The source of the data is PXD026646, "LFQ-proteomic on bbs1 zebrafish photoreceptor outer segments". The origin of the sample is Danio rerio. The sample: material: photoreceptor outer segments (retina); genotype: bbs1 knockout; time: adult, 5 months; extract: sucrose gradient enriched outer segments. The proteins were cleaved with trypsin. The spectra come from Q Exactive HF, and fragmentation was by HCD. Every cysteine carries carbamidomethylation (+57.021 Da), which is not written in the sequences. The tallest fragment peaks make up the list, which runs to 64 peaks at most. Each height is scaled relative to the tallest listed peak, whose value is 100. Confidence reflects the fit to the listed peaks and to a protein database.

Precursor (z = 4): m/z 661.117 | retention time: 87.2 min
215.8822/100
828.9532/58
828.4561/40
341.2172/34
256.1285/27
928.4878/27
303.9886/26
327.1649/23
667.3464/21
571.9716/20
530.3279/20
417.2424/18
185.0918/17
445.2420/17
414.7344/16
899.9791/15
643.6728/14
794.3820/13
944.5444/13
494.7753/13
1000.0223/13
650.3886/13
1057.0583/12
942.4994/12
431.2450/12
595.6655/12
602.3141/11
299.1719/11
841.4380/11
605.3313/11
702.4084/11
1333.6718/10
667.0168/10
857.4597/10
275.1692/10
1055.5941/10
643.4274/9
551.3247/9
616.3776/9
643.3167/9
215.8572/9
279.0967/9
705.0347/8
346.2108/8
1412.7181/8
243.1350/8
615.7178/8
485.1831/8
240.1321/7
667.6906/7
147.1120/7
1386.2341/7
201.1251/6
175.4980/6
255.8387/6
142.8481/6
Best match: RPIAQWHVLKPEEEVDALLAAQK
Probability: 0.99
Formula: C120H193N33O34 | Bonds covered: 11 of 22 | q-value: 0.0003 | Protein: Synaptotagmin-1a isoform X1 (syt1a, A0AC58J6B9) | Residues: 396-418 | Taxon: Danio rerio | Precursor neutral mass: 2640.439 Da | Order taken from the database: R1-H7, P11-E14, V15-A17
Fragment assignments:
215.8822/100 unknown
828.9532/58 unknown
828.4561/40 unknown
341.2172/34 unknown
256.1285/27 unknown
928.4878/27 unknown
303.9886/26 unknown
327.1649/23 unknown
667.3464/21 b17^3+ iso1
571.9716/20 b14^3+
530.3279/20 y5
417.2424/18 y4
185.0918/17 unknown
445.2420/17 b7^2+
414.7344/16 unknown
899.9791/15 unknown
643.6728/14 unknown
794.3820/13 unknown
944.5444/13 unknown
494.7753/13 b8^2+
1000.0223/13 b17^2+
650.3886/13 unknown
1057.0583/12 unknown
942.4994/12 unknown
431.2450/12 unknown
595.6655/12 unknown
602.3141/11 unknown
299.1719/11 unknown
841.4380/11 unknown
605.3313/11 unknown
702.4084/11 unknown
1333.6718/10 unknown
667.0168/10 b17^3+
857.4597/10 b14^2+
275.1692/10 y2
1055.5941/10 unknown
643.4274/9 unknown
551.3247/9 b9^2+
616.3776/9 unknown
643.3167/9 unknown
215.8572/9 unknown
279.0967/9 unknown
705.0347/8 unknown
346.2108/8 y3
1412.7181/8 y13
243.1350/8 unknown
615.7178/8 unknown
485.1831/8 unknown
240.1321/7 unknown
667.6906/7 unknown
147.1120/7 y1
1386.2341/7 unknown
201.1251/6 unknown
175.4980/6 unknown
255.8387/6 unknown
142.8481/6 unknown
Further peaks fit a co-eluting peptide: SPAAPLLYDINPDFKPPK, charge 3, m/z 661.69; its peaks: 185.0918 b2, 256.1285 b3, 327.1649 b4, 341.2172 y3, 616.3776 y5, 650.3886 b7, 828.4561 y7, 942.4994 y8, 1333.6718 y11